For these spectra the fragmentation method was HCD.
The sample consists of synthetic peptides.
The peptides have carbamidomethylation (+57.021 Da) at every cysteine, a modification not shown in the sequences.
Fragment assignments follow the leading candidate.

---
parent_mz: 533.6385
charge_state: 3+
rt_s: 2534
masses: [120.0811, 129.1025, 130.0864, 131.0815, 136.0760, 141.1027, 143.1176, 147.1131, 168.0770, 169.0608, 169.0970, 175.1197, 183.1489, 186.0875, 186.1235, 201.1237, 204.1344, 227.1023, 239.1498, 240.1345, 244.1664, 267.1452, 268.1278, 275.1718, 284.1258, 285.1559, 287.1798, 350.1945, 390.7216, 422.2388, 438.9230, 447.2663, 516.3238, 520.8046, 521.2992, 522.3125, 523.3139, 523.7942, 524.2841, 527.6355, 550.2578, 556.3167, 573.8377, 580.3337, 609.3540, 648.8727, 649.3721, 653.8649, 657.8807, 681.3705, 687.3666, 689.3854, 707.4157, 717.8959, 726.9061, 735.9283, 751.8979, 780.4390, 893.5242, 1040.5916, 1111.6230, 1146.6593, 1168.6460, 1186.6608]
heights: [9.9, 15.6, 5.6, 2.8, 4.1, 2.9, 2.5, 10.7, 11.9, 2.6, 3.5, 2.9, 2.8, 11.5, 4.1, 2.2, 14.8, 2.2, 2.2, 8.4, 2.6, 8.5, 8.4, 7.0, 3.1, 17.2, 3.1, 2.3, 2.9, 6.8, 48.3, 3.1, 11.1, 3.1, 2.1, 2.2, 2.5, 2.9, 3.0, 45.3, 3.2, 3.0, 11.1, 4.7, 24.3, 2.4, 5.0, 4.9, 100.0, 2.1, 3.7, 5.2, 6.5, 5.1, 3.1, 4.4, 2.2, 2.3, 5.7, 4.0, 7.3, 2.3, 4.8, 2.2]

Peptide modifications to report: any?
No modifications to list.

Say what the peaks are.
147.1131,y1
204.1344,y2
275.1718,y3
422.2388,y4
516.3238,y9++
1146.6593,y10
573.8377,y10++
609.3540,y11++
657.8807,y12++
438.9230,y12+++
707.4157,y13++
735.9283,y14++
186.0875,b2
285.1559,b3
726.9061,b14++
129.1025,y1-H2O
130.0864,y1-NH3
186.1235,y2-H2O
648.8727,y12-H2O++
649.3721,y12-NH3++
168.0770,b2-H2O
169.0608,b2-NH3
267.1452,b3-H2O
268.1278,b3-NH3
550.2578,b6-H2O
523.7942,b10-H2O++
524.2841,b10-NH3++
580.3337,b11-H2O++
653.8649,b12-H2O++
689.3854,b13-H2O++
717.8959,b14-H2O++
527.6355,precursor-H2O+++
141.1027,int PA-CO
169.0970,int PA
284.1258,int PAD
681.3705,int PADQLR
120.0811,immonium F

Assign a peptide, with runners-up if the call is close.
1. QGVPADQLRVIFAGK	almost certain